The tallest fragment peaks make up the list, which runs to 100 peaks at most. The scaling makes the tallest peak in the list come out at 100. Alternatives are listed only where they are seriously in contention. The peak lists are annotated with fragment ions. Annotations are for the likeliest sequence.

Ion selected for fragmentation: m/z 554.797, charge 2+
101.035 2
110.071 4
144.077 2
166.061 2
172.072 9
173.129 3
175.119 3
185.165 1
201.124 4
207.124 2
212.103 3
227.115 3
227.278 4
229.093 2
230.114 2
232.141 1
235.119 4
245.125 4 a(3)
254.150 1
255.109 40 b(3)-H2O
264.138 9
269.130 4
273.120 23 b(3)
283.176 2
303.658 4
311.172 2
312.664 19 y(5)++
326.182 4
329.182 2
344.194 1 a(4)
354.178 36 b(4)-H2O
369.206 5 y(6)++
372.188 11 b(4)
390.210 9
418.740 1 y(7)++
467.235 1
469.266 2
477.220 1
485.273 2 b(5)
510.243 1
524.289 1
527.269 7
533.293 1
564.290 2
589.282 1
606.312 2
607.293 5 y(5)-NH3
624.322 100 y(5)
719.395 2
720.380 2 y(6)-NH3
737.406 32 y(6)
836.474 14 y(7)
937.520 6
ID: GSQVIKAM[+15.9949]MK, 55%; alternatively GSQVIKAMM[+15.9949]K, 35%
These differ only in where the modification sits.
Neutral mass: 1107.579 Da

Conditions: Protease used: trypsin. Frag. method: HCD.